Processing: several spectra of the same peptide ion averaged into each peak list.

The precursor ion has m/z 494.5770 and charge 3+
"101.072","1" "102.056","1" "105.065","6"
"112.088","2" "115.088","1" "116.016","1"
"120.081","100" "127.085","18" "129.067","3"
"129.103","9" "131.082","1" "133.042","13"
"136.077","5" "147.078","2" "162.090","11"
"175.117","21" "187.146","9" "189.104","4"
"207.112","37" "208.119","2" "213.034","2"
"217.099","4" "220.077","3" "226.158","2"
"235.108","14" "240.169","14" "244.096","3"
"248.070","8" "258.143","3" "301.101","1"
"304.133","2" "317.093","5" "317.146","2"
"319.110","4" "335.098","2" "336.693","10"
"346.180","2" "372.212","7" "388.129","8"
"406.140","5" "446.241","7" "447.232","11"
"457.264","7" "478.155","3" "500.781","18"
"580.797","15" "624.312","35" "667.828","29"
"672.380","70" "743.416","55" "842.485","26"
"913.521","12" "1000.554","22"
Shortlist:
1) FSSC[Carbamidomethyl]SAVAPKTGNR (confident)
Formula: C61H100N20O21S
Monoisotopic mass: 1480.7093 Da
Bonds covered: 11 of 13
Species: Homo sapiens
Peak assignments:
112.09 → R-NH3 immonium
120.08 → F immonium
133.04 → C(cam) immonium
175.12 → y(1)+
207.11 → a(2)+
208.12 → a(2)+ iso1
217.10 → b(2)-H2O+
220.08 → internal SC[Carbamidomethyl]-CO
226.16 → internal PK
235.11 → b(2)+
248.07 → internal SC[Carbamidomethyl]
258.14 → internal SAV
301.10 → internal C[Carbamidomethyl]SA-H2O
304.13 → b(3)-H2O+
317.09 → internal SSC[Carbamidomethyl]-H2O
319.11 → internal C[Carbamidomethyl]SA
335.10 → internal SSC[Carbamidomethyl]
336.69 → y(6)++
346.18 → y(3)+
372.21 → y(7)++
406.14 → internal SC[Carbamidomethyl]SA
447.23 → y(4)+
457.26 → y(9)++
500.78 → y(10)++
580.80 → y(11)++
624.31 → y(12)++
667.83 → y(13)++
672.38 → y(6)+
743.42 → y(7)+
842.49 → y(8)+
913.52 → y(9)+
1000.55 → y(10)+

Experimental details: The specimen is from Homo sapiens. The data were collected using HCD fragmentation.